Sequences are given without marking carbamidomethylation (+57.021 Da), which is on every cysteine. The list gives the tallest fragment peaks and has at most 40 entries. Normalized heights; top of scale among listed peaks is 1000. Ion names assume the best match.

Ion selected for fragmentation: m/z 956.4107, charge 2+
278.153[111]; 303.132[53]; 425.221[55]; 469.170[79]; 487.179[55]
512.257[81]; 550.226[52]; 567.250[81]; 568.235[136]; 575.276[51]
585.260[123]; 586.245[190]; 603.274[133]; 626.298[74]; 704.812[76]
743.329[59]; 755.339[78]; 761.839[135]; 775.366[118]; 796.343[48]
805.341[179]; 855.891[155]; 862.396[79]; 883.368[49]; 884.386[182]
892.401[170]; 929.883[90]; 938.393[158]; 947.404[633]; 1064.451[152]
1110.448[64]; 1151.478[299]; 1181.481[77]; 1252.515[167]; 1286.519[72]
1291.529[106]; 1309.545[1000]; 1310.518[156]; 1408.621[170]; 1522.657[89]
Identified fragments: y12 at 1309.545; p-18^2+ at 947.404; y10 at 1151.478; b7-17 at 586.245; y17^2+ at 884.386; y15^2+ at 805.341; y7 at 892.401; y13 at 1408.621; y11 at 1252.515; y9 at 1064.451; y14^2+ at 761.839; b7 at 603.274; b7-18 at 585.260; y2 at 278.153; y12-18 at 1291.529; y14 at 1522.657; y4 at 512.257; y6 at 755.339; y13^2+ at 704.812; y5 at 626.298; b14 at 1286.519; b9-18 at 743.329; b6-17 at 487.179; y3 at 425.221; b4 at 303.132; a7 at 575.276; b18^2+ at 883.368; y15-18^2+ at 796.343
Proposed peptide: GSGTSNVGTSGDHENSFMK (confidence 99%)
Modifications: none
Chemical formula: C76H118N24O32S
Share of listed intensity explained: 79%
Cleavages seen: 15 of 18

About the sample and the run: Recorded for this sample: run type: standard. Fragmentation was carried out by HCD. Origin: chemical peptide synthesis.